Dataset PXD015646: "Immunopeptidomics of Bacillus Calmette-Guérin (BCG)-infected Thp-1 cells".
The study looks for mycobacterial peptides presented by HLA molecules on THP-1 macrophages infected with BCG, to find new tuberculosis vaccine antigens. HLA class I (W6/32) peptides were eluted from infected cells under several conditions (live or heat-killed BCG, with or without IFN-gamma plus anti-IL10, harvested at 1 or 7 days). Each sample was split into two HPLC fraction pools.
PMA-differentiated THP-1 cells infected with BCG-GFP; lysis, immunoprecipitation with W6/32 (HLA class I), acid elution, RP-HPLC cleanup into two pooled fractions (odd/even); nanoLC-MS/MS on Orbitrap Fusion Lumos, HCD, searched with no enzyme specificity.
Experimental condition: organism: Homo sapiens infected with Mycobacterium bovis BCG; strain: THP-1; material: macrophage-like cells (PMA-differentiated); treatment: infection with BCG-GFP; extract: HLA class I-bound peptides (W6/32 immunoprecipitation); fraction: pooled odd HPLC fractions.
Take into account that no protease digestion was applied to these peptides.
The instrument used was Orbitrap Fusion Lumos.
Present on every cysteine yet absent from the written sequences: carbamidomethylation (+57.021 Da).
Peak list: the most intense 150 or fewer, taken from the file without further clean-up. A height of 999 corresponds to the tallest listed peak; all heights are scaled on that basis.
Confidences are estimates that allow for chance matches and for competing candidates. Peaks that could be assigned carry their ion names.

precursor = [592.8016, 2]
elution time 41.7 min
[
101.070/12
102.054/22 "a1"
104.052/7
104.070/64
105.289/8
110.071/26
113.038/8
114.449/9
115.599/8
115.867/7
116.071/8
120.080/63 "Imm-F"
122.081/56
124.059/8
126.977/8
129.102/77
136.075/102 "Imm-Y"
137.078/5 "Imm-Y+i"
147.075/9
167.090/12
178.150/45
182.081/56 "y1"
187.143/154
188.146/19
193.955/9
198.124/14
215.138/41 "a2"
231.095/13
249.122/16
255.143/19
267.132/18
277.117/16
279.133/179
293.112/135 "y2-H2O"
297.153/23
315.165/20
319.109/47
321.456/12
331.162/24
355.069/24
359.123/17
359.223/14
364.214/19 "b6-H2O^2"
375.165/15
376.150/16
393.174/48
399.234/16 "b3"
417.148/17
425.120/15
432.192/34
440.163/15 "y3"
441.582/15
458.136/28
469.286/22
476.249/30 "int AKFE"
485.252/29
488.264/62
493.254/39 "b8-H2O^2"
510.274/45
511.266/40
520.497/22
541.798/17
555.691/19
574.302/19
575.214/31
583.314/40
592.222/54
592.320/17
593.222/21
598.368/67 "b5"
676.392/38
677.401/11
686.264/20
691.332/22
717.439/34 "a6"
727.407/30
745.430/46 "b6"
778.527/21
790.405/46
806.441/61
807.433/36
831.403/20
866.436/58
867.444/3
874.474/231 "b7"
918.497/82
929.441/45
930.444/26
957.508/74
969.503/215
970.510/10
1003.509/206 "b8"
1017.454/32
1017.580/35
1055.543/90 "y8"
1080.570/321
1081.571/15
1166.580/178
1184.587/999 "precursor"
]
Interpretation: ELRAKFEEY, probability 99%
Chemical formula: C54H81N13O17
Share of listed intensity explained: 42%
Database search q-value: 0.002
Neutral mass: 1183.589 Da
Stretches of unproven order: L2-R3, A4-K5